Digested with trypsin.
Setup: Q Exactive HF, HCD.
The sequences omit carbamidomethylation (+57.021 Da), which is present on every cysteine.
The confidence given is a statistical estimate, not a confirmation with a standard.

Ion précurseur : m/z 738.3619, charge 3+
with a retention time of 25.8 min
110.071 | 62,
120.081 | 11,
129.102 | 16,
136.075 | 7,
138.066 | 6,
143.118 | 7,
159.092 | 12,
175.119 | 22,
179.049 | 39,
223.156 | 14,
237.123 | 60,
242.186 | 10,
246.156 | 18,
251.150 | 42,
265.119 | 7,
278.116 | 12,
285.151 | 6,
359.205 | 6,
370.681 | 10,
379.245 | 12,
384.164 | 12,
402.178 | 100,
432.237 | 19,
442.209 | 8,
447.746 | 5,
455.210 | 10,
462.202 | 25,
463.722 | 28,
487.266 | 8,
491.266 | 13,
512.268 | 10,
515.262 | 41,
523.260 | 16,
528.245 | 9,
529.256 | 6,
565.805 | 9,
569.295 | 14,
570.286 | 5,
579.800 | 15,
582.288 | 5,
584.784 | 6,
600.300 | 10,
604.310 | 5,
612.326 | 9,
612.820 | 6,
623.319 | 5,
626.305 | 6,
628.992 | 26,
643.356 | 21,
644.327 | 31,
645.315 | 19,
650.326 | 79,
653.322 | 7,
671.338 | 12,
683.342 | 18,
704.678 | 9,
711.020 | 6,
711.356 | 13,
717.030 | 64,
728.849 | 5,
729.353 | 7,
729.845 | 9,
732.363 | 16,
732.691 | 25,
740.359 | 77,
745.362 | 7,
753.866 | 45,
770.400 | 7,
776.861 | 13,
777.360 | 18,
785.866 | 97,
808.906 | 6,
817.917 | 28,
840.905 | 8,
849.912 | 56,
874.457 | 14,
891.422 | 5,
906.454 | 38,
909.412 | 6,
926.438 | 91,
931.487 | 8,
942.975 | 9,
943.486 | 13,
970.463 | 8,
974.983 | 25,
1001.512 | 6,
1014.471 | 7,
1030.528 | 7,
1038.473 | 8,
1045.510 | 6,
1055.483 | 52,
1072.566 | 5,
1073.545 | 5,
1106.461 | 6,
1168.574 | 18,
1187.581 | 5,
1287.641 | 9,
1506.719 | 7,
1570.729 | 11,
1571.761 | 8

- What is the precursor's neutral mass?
  Using (m/z − 1.00728) × 3, the mass is 2212.064 Da.

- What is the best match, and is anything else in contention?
  TYHLKPGTM[Oxidation]IEWGNHWAR (confidence 99%)

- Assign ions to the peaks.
  402.18 [b3+], 785.87 [y13++], 926.44 [y7+], 650.33 [y16+++], 740.36 [y6+], 717.03 [precursor-CH4SO+++], 110.07 [imm. H], 237.12 [a2+], 849.91 [y14++], 1055.48 [y8+], 753.87 [y13-CH4SO++], 251.15 [HL internal], 515.26 [b4+], 906.45 [y15++], 644.33 [b11++], 463.72 [y7++], 817.92 [y14-CH4SO++], 974.98 [y16++], 732.69 [precursor-NH3+++], 175.12 [y1+], 643.36 [b5+], 432.24 [y3+], 683.34 [y5+], 1168.57 [y9+], 246.16 [y2+], 777.36 [y13-H2O++ isotope], 732.36 [precursor-H2O+++], 523.26 [b9++], 579.80 [b10++], 223.16 [HL-CO internal], 569.30 [y4+], 874.46 [y15-CH4SO++], 776.86 [y13-H2O++], 379.25 [HLK internal], 159.09 [imm. W], 384.16 [b3-H2O+], 1570.73 [y13+], 455.21 [y7-NH3++], 242.19 [LK internal], 370.68 [y6++], 528.25 [y8++], 1287.64 [b11+], 704.68 [y17+++], 487.27 [a4+], 840.91 [y14-H2O++], 265.12 [b2+], 729.35 [b12-NH3++ isotope], 136.08 [imm. Y], 1506.72 [y13-CH4SO+], 1045.51 [b9+], 584.78 [y9++], 909.41 [y7-NH3+], 285.15 [y4++], 728.85 [b12-NH3++], 891.42 [b15++]